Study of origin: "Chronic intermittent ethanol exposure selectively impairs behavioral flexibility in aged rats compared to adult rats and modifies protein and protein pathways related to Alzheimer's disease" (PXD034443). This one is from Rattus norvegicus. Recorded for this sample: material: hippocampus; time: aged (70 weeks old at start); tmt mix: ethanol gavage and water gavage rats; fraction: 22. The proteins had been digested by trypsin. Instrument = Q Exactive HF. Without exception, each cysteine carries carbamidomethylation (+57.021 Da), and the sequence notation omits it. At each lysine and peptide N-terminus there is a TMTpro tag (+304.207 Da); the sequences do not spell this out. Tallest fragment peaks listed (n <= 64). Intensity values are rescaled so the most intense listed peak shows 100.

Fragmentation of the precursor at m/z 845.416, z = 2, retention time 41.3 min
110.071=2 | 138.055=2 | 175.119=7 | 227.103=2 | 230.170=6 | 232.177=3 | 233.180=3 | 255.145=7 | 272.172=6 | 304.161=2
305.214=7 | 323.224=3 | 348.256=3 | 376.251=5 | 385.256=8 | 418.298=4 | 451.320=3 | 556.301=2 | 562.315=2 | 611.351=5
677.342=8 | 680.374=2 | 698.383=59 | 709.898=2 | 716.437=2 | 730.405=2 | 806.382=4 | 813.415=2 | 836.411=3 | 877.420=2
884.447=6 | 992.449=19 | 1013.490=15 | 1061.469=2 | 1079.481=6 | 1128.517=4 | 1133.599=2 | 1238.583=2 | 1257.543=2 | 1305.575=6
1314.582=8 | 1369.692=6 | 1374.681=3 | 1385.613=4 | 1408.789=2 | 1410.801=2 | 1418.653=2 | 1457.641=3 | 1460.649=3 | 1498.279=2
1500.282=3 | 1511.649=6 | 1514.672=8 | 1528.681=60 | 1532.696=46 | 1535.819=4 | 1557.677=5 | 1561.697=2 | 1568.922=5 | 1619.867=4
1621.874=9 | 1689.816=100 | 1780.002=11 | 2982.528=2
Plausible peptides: {"AGEDEADSPELPR": "99%"}
Modifications: only the fixed ones; Elemental formula: C64[13C]7H113N17[15N]2O28; Monoisotopic mass: 1688.8178 Da; Bonds covered: 10 of 12; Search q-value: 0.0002; Source protein: Ferredoxin-2, mitochondrial (Fdx2, A6JNN6); Organism: Rattus norvegicus
Peak labels:
175.119: y1
255.145: y2-NH3
272.172: y2
305.214: intact tag
348.256: a1
376.251: b1
385.256: y3
562.315: b3
611.351: y5
677.342: b4
680.374: y6-H2O
698.383: y6
806.382: b5
813.415: y7
836.411: parent-H2O^2
877.420: b6
884.447: y8
992.449: b7
1013.490: y9
1061.469: b8-H2O
1079.481: b8
1128.517: y10
1305.575: b10
1314.582: y12
1418.653: b11
1689.816: parent